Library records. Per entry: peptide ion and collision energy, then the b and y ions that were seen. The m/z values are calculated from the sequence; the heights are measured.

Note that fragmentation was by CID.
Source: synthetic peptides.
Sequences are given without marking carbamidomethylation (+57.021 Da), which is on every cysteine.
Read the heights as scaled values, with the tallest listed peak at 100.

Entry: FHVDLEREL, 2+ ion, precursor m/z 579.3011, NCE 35
873.468 (100) y7
285.135 (77) b2
774.399 (57) y6
384.203 (38) b3
505.767 (38) y8++
513.754 (27) b8++
659.372 (15) y5
546.288 (12) y4
499.230 (10) b4
417.246 (8) y3
612.314 (6) b5
741.357 (5) b6
449.233 (4) b7++
897.458 (2) b7

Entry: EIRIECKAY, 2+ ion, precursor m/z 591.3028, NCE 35
500.766 (100) b8++
526.781 (45) y8++
929.487 (27) b7
641.362 (26) b5
801.392 (20) b6
783.371 (19) y6
541.244 (13) y4
465.247 (10) b7++
253.118 (9) y2
182.081 (6) y1
381.213 (5) y3
399.235 (5) b3
512.319 (5) b4
271.126 (4) y4++
939.472 (3) y7
1000.524 (3) b8
470.239 (2) y7++
670.286 (2) y5
243.134 (1) b2
392.189 (1) y6++

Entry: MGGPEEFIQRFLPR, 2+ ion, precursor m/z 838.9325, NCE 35
538.822 (100) y8++
744.902 (98) y12++
603.343 (82) y9++
1405.693 (72) b12
532.324 (51) y4
272.172 (32) y2
1145.541 (32) b10
716.391 (27) y11++
773.412 (25) y13++
816.484 (22) y6
385.256 (18) y3
1292.609 (16) b11
703.350 (12) b12++
1076.636 (11) y8
1502.746 (11) b13
573.274 (10) b10++
688.425 (9) y5
748.297 (9) b7
601.229 (7) b6
646.808 (7) b11++
861.381 (6) b8
929.568 (6) y7
989.440 (5) b9
1205.679 (5) y9
472.186 (4) b5
465.288 (2) y7++
667.864 (2) y10++
751.877 (2) b13++
343.143 (1) b4
1431.774 (1) y11

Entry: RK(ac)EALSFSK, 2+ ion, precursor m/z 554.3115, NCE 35
874.478 (100) b7
961.510 (72) b8
727.410 (65) b6
640.378 (56) b5
234.145 (36) y2
468.245 (33) y4
527.294 (31) b4
381.213 (29) y3
456.257 (17) b3
652.366 (15) y6
481.259 (7) b8++
951.515 (7) y8
234.626 (5) y4++
581.329 (5) y5
364.208 (4) b6++
327.214 (3) b2
437.743 (2) b7++
476.261 (2) y8++
781.409 (2) y7

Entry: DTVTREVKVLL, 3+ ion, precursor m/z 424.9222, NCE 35
528.842 (100) y9++
479.308 (28) y8++
217.082 (10) b2
571.418 (9) y5
417.198 (5) b4
472.349 (4) y4
132.102 (3) y1
401.209 (2) b7++
700.460 (2) y6
801.410 (2) b7
316.150 (1) b3
350.734 (1) y6++
351.674 (1) b6++
514.790 (1) b9++
579.366 (1) y10++

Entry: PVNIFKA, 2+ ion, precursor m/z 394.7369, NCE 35
592.345 (100) y5
197.128 (29) b2
571.324 (24) b5
311.171 (16) b3
365.218 (16) y3
350.213 (14) b6++
424.255 (12) b4
691.414 (11) y6
478.302 (9) y4
218.150 (6) y2
699.419 (3) b6

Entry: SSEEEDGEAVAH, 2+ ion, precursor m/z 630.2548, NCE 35
698.310 (100) y7
827.353 (89) y8
583.283 (83) y6
397.219 (72) y4
562.199 (65) b5
956.396 (56) y9
543.223 (52) y10++
586.739 (48) y11++
677.226 (33) b6
227.114 (32) y2
326.182 (30) y3
433.157 (29) b4
863.290 (28) b8
1033.396 (27) b10
526.262 (25) y5
934.327 (18) b9
1085.438 (17) y10
414.180 (11) y8++
304.114 (9) b3
734.247 (8) b7
478.701 (7) y9++
1104.433 (7) b11

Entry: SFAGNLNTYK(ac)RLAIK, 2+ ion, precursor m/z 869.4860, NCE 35
752.436 (100) y13++
1148.679 (99) y9
1478.775 (98) b13
716.917 (63) y12++
1034.636 (56) y8
1591.859 (55) b14
739.891 (54) b13++
933.588 (52) y7
600.419 (49) y5
770.525 (45) y6
1261.763 (33) y10
647.831 (31) b11++
704.336 (30) b7
1407.738 (29) b12
805.384 (24) b8
1294.654 (22) b11
688.406 (21) y11++
796.433 (20) b14++
590.293 (16) b6
1432.827 (15) y12
331.234 (12) y3
631.385 (10) y10++
825.970 (10) y14++
260.197 (9) y2
444.318 (9) y4
1138.553 (8) b10
1375.806 (8) y11
1503.864 (8) y13
574.843 (6) y9++
477.209 (5) b5
968.447 (5) b9
306.145 (4) b3
363.166 (4) b4
467.298 (2) y7++
517.821 (2) y8++
569.780 (2) b10++

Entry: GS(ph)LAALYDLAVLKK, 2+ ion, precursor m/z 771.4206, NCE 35
742.910 (100) y13++
671.481 (38) y6
949.572 (36) y8
659.411 (22) y12++
786.508 (17) y7
1062.656 (17) y9
1133.693 (12) y10
388.292 (8) y3
487.360 (7) y4
602.869 (6) y11++
871.360 (6) b8
275.208 (5) y2
558.397 (5) y5
567.350 (4) y10++
1154.549 (2) b11
1204.730 (2) y11
1055.481 (1) b10
1395.728 (1) b13

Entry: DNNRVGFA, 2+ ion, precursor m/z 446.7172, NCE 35
402.193 (100) b7++
393.213 (97) y4
599.290 (45) b5
500.221 (42) b4
294.145 (21) y3
656.311 (21) b6
663.357 (18) y6
237.123 (17) y2
803.379 (11) b7
230.077 (10) b2
549.314 (9) y5
250.614 (8) b4++
389.204 (6) y7++
344.120 (4) b3
300.148 (1) b5++

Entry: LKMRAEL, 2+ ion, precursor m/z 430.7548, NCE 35
619.323 (100) y5
374.213 (64) y6++
365.207 (58) b6++
242.186 (13) b2
488.283 (10) y4
729.408 (10) b6
373.227 (7) b3
747.418 (7) y6
132.102 (5) y1
300.686 (3) b5++
529.328 (3) b4
600.365 (3) b5
261.145 (2) y2
310.165 (1) y5++

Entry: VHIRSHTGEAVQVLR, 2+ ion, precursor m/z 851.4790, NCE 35
685.436 (100) y6
658.347 (91) b12++
1196.638 (89) y11
1017.522 (69) b9
707.881 (54) b13++
1527.839 (43) b14
544.783 (40) b10++
871.500 (37) y8
972.547 (34) y9
594.318 (31) b11++
733.415 (29) y13++
1109.606 (29) y10
506.320 (26) b4
730.411 (26) b6
1187.628 (26) b11
764.423 (23) b14++
814.478 (23) y7
350.219 (20) b3
676.873 (17) y12++
801.945 (17) y14++
515.330 (14) y4
593.352 (14) b5
831.458 (14) b7
1088.560 (14) b10
888.480 (11) b8
1315.687 (11) b12
387.271 (9) y3
509.265 (9) b9++
1414.755 (9) b13
288.203 (6) y2
416.233 (6) b7++
555.307 (6) y10++
598.823 (6) y11++
614.398 (6) y5
407.743 (3) y7++
436.253 (3) y8++

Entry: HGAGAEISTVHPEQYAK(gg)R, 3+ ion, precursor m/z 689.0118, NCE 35
1005.511 (100) y7
935.974 (84) y16++
964.485 (52) y17++
923.458 (40) b10
530.762 (35) b11++
503.259 (34) y7++
900.455 (27) y15++
571.789 (26) y8++
1142.570 (22) y8
771.905 (20) y12++
651.357 (18) y4
779.416 (17) y5
836.426 (17) y13++
1060.517 (17) b11
671.847 (15) y10++
523.226 (13) b6
636.310 (12) b7
394.183 (10) b5
908.458 (10) y6
643.810 (9) b13++
715.363 (8) y11++
824.390 (8) b9
945.958 (8) b17++
488.294 (6) y3
621.323 (6) y9++
824.889 (6) b16++
266.125 (5) b3
417.257 (4) y2
789.371 (4) b15++
871.945 (4) y14++
195.088 (3) b2
318.659 (3) b7++
707.839 (3) b14++
323.146 (2) b4
390.212 (2) y5++
723.342 (2) b8
1241.639 (2) y9
1429.718 (2) y11
462.233 (1) b10++
579.289 (1) b12++